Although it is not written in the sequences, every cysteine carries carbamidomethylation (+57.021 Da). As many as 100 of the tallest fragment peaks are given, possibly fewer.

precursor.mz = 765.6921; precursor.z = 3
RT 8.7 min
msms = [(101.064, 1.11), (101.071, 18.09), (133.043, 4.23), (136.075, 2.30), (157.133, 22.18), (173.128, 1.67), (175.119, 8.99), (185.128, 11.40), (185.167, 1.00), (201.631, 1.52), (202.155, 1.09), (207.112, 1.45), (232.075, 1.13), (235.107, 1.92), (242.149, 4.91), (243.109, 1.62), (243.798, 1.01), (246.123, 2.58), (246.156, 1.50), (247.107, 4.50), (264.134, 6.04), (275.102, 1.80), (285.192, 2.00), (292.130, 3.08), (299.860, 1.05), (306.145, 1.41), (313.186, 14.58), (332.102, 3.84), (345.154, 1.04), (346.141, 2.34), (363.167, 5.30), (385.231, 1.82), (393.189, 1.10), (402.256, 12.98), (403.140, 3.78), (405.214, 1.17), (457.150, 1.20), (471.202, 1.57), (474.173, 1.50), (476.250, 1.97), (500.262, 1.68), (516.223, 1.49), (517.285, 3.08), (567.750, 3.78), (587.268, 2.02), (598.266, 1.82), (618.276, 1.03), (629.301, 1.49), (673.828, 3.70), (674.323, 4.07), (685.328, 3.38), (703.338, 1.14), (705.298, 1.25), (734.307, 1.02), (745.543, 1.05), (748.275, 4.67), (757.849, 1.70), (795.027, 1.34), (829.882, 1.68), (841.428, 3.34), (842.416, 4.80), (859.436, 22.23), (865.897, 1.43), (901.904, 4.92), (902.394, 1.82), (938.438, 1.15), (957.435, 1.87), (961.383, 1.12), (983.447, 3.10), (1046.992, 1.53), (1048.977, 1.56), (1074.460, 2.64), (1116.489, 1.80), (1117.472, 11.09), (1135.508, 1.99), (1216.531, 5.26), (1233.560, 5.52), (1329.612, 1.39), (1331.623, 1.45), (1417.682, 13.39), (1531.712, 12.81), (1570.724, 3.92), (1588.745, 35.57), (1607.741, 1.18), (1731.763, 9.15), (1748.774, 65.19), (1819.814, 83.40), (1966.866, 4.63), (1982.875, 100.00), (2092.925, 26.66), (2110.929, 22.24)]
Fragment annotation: y1 at 175.119, y3 at 402.256, y3(2+) at 201.631, y4 at 517.285, y7 at 859.436, y9(2+) at 567.750, y10 at 1233.560, y11(2+) at 673.828, y12 at 1417.682, y13 at 1531.712, y14 at 1588.745, y15 at 1748.774, y16 at 1819.814, y17 at 1982.875, y18 at 2110.929, b2 at 185.128, b3 at 313.186, b4 at 476.250, y3-NH3 at 385.231, y5-NH3 at 629.301, y7-H2O at 841.428, y7-NH3 at 842.416, y8-NH3 at 957.435, y9-H2O at 1116.489, y9-NH3 at 1117.472, y10-NH3 at 1216.531, y11-NH3 at 1329.612, y13-NH3(2+) at 757.849, y14-H2O at 1570.724, y15-NH3 at 1731.763, y16-NH3(2+) at 901.904, y18-H2O at 2092.925, a2 at 157.133, a3 at 285.192, internal-YA-CO at 207.112, internal-AC at 232.075, internal-YA at 235.107, internal-LQ at 242.149, internal-GNA at 243.109, internal-QY-CO at 264.134, internal-QY at 292.130, internal-CGN at 332.102, internal-QYA at 363.167, internal-ACGN at 403.140, internal-LQY at 405.214, immonium Q at 101.071, immonium C(cam) at 133.043, immonium Y at 136.075
Ranked matches:
1. ALQYACGNALVCDNVEDARR [firm, 99%]
Elemental formula: C93H151N31O33S2 | Calculated monoisotopic mass: 2294.0532 Da | Precursor error: +0.6 ppm | Intensity explained: 88% | Bond coverage: 14 of 19 | Order taken from the database: A1-L2, C12-D13, N14-E16, A18-R19

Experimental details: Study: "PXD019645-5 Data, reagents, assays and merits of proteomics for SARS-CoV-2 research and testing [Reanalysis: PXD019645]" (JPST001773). Enzyme: trypsin. The mass spectrometer was Orbitrap Fusion Lumos.